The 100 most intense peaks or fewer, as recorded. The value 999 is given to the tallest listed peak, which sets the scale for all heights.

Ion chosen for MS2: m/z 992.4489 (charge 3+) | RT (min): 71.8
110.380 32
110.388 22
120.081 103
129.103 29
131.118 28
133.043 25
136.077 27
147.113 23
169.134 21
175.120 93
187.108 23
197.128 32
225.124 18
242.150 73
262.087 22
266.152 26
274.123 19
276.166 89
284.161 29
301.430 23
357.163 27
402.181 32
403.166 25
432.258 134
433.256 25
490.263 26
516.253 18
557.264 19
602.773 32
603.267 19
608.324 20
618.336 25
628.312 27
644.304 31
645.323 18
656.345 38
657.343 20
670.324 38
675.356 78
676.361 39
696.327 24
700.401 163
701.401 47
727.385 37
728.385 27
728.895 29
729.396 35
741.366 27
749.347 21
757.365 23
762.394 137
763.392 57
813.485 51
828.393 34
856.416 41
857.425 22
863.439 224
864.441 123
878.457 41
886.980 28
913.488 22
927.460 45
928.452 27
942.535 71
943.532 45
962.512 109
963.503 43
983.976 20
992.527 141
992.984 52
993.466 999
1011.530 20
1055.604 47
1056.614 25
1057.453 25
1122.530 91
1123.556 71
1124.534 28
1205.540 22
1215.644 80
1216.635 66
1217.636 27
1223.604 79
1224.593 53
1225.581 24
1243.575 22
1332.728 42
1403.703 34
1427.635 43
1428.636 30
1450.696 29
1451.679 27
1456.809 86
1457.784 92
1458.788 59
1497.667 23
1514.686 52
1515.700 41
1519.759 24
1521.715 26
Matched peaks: 175.120 (y1 +R); 276.166 (y2 +T); 432.258 (y4 +GV); 618.336 (y5 +W); 675.356 (y6 +G); 762.394 (y7 +S); 863.439 (y8 +T); 962.512 (y9 +V); 1122.530 (y10 +C(cam)); 1223.604 (y11 +T); 1427.635 (y13 +GM(ox)); 1514.686 (y14 +S); 187.108 (b2 +VS); 284.161 (b3 +P); 656.345 (b6 +VC(cam)L); 727.385 (b7 +A); 856.416 (b8 +E); 927.460 (b9 +A); 1243.575 (b12 +SDN); 1497.667 (y14-NH3); 1521.715 (y15-CH4SO); 266.152 (b3-H2O); 169.134 (internal-PV-CO); 197.128 (internal-PV); 262.087 (internal-TC(cam)); 274.123 (internal-C(cam)L); 357.163 (internal-PVC(cam)); 670.324 (internal-PVC(cam)LAE); 120.081 (Imm-F); 133.043 (Imm-C(cam)); 657.343 (b6 iso1); 676.361 (y6 iso1); 728.385 (b7 iso1); 763.392 (y7 iso1); 857.425 (b8 iso1); 864.441 (y8 iso1); 1428.636 (y13 iso1); 1515.700 (y14 iso1)
Shortlist:
  VSPVC(cam)LAEASDNFASGM(ox)TC(cam)VTSGWGVTR [0.99]
Elemental formula: C124H195N35O44S3 | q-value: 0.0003 | Protein match: chymotrypsin (ctrb.3, Q561U4) | Residues: 138-165 | Species: Danio rerio | Measured neutral mass: 2974.325 Da | Peptide ends: one end was not made by the enzyme | Order taken from the database: V1-S2, V4-L6, S10-N12, F13-A14, G16-M17, G25-V26

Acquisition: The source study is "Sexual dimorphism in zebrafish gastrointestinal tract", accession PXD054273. The sample was prepared from Danio rerio. Label-free proteomics of the zebrafish gastrointestinal tract to identify proteins underlying sexual dimorphism in digestion, absorption and drug metabolism. Sample details: material: gastrointestinal tract. Digestion: trypsin. Acquisition: HCD on Q Exactive HF.